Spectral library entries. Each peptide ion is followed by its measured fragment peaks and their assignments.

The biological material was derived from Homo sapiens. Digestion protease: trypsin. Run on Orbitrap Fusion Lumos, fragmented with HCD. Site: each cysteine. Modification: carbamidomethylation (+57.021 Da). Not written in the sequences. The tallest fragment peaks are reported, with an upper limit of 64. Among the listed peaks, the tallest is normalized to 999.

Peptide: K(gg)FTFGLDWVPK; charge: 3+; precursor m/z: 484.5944
129.102 126 y1-H2O
141.977 43
143.117 115
147.113 73 y1
154.221 49
159.091 160 imm. W
167.848 56
172.406 47
178.210 524
178.230 124
203.963 57
221.126 68
226.156 96 y2-H2O
244.165 999 y2
244.191 92
256.647 97 y4-NH3^2
274.120 103 int DW-CO
302.114 143 int DW
343.232 130 y3
362.221 89 a2
390.215 133 b2
415.199 79 int LDW
473.255 84 b3-H2O
491.262 196 b3
529.312 126 y4
644.340 208 y5
677.345 83 b5-H2O
695.352 300 b5
757.428 86 y6
814.452 177 y7
Match probability: 0.99

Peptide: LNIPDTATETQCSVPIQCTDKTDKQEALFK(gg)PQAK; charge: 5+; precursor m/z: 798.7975
178.221 326
183.149 78
200.138 56 a2
211.108 75 b2-NH3
213.087 80 int PD
228.134 866 b2
230.113 79 int TQ
314.135 90 int PDT
329.127 117
341.219 189 b3
385.171 92 int PDTA
443.262 316 y4
615.262 82 int PDTATE
685.398 131 y5
698.294 75
701.399 60 y11^2
715.314 58
722.845 91
725.379 99 b7
730.368 75
751.377 65
792.043 55
808.414 63 b8-H2O
815.082 117
820.756 999 y20^3
823.400 76
832.466 191 y6
844.371 93
853.781 109 y21^3
873.980 58
880.422 150
882.790 131 y22^3
904.936 68
908.942 150
909.197 154
913.200 67
913.440 191
913.696 217
936.134 196 y23^3
936.467 410 y23^3 M+1
945.546 151 y7
955.469 76 b9
973.150 105
979.154 81
985.456 65
1009.485 113
1012.504 72 y25^3
1016.585 104 y8
1056.536 67
1061.525 65 y17^2
1062.037 96
1089.535 60
1091.430 55
1110.966 59
1117.048 82 y18-NH3^2
1125.565 88 y18^2
1126.540 65
1145.623 111 y9
1146.607 85
1172.493 70
1182.601 60
1183.086 61
1185.586 62
1230.629 558 y20^2
Match probability: 0.99